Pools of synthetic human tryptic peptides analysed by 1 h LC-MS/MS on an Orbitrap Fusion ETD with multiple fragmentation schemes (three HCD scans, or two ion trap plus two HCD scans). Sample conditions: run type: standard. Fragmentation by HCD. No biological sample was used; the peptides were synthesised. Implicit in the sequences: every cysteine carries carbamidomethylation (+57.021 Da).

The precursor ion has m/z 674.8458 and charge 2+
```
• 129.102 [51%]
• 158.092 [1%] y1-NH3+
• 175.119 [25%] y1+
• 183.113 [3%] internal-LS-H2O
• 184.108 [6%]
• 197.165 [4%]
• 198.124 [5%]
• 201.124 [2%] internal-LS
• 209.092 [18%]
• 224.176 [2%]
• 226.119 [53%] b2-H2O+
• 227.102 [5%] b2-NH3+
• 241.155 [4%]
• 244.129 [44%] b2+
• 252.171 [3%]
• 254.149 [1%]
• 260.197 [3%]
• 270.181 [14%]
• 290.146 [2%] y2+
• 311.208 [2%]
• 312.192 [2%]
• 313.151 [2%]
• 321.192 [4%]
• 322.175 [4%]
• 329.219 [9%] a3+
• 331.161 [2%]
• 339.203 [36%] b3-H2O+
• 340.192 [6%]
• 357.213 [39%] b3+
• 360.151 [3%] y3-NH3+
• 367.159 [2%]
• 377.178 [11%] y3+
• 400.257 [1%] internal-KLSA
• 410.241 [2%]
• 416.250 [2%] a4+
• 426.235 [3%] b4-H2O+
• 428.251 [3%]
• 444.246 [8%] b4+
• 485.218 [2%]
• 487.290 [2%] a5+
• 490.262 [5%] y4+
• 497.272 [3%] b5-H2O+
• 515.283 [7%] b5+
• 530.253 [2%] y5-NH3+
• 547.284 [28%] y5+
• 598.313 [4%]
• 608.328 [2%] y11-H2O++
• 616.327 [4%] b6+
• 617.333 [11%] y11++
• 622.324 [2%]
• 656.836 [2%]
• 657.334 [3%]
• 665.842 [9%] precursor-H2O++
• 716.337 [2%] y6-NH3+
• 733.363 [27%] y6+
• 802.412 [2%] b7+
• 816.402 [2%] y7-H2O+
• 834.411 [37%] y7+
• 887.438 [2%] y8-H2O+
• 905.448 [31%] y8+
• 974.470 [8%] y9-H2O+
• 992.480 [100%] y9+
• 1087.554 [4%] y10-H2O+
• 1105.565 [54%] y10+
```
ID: DKLSATWGISDR, very high
Chemical formula: C58H93N17O20; Mass error: -0.9 ppm; Share of listed intensity explained: 80%; Cleavages seen: 11 of 11; Stretches of unproven order: none